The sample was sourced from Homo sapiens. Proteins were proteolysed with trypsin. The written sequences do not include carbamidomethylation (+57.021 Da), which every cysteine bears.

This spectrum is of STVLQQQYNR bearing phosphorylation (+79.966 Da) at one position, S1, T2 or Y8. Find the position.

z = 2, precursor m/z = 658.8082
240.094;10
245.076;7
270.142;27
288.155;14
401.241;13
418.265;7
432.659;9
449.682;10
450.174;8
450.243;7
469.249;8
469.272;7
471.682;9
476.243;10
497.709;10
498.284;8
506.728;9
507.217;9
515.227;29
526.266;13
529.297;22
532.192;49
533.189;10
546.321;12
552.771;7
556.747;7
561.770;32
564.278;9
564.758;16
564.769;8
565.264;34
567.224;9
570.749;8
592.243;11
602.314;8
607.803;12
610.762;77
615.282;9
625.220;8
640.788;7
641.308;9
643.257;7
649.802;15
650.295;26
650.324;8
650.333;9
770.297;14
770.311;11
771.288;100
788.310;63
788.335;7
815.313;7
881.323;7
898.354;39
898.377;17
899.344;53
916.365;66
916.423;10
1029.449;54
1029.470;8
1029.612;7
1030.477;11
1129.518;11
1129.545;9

Site = Y8; peptide = STVLQQQY[Phospho]NR. The modification must be on Y8, not on T2, to fit y5+ at 788.310, y6+ at 916.365 and y7+ at 1029.449. The evidence from y5+ at 788.310, y6+ at 916.365 and y7+ at 1029.449 fits Y8 and not S1.

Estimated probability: 0.99
Assignments:
* 771.29 = y5-NH3+
* 916.37 = y6+
* 788.31 = y5+
* 1029.45 = y7+
* 899.34 = y6-NH3+
* 532.19 = y3+
* 515.23 = y7++
* 270.14 = b3-H2O+
* 650.30 = parent-NH3++
* 529.30 = b5+
* 564.76 = y8++
* 649.80 = parent-H2O++
* 288.16 = b3+
* 401.24 = b4+
* 615.28 = y9++
* 450.17 = y6-NH3++
* 469.27 = int(VLQQ)